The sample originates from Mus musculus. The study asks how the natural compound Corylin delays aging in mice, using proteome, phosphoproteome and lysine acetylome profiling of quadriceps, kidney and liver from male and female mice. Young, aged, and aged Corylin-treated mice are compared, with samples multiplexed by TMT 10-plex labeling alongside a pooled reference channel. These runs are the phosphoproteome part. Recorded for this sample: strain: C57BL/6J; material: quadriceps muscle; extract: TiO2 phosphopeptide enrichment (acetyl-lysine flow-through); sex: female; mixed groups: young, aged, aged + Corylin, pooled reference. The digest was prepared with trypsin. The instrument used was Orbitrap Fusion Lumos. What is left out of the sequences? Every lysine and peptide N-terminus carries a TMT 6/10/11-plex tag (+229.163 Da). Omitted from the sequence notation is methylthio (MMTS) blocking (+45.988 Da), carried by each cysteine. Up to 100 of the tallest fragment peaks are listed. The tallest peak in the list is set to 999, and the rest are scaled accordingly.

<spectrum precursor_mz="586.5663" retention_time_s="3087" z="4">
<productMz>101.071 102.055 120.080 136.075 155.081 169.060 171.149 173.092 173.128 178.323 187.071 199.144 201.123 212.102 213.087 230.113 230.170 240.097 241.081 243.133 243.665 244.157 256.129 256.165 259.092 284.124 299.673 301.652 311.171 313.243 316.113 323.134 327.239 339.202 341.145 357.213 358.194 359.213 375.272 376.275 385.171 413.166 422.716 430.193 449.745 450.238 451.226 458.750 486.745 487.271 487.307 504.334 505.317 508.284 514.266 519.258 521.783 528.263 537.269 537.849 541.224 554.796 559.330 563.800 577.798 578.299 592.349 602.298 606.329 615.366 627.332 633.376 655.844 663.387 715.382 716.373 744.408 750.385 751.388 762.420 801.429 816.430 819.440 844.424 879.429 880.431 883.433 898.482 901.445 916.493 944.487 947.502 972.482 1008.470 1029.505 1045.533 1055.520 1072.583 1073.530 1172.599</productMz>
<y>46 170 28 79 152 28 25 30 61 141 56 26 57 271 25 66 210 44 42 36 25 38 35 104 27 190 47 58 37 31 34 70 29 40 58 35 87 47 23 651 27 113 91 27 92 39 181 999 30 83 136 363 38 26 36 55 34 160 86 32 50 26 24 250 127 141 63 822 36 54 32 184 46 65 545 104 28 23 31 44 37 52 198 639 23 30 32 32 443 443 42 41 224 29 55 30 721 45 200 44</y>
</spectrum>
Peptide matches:
  EQDLEGATVVGVPGEEQK - 99%
Modified residues: only the fixed ones | Elemental formula: C95[13C]8H169N23[15N]2O36 | Error: -0.4 ppm | Share of listed intensity explained: 77% | Bond coverage: 17 of 17 | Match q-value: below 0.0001 | From protein: Microtubule-associated protein tau (Mapt, P10637) | Position in protein: 292-309 | Organism: Mus musculus | Measured neutral mass: 2342.236 Da
Assignments: 101.07 [Imm-Q], 102.06 [Imm-E], 155.08 [internal PG], 169.06 [internal EG-H2O], 171.15 [internal VV-CO], 173.09 [internal AT], 173.13 [internal TV-CO], 187.07 [internal EG], 199.14 [internal VV], 201.12 [internal TV], 212.10 [internal GAT-H2O], 230.11 [internal GAT], 230.17 [whole tag], 241.08 [internal EE-H2O], 243.13 [internal LE], 244.16 [y2-NH3^2+], 256.17 [internal VVG], 259.09 [internal EE], 284.12 [internal PGE], 311.17 [internal GVPG], 316.11 [internal GEE], 357.21 [internal TVVG], 359.21 [b1], 376.28 [y1], 413.17 [internal PGEE], 449.75 [y6-H2O^2+], 450.24 [y6-NH3^2+], 458.75 [y6^2+], 487.27 [b2], 487.31 [y2-NH3], 504.33 [y2], 508.28 [y7^2+], 541.22 [internal PGEEQ], 602.30 [b3], 615.37 [y3-H2O], 633.38 [y3], 715.38 [b4], 744.41 [y4-H2O], 762.42 [y4], 801.43 [y5-H2O], 816.43 [a5], 819.44 [y5], 844.42 [b5], 883.43 [b6-H2O], 898.48 [y6-H2O], 901.45 [b6], 916.49 [y6], 944.49 [a7], 972.48 [b7], 1045.53 [a8], 1055.52 [b8-H2O], 1072.58 [y8], 1073.53 [b8], 1172.60 [b9]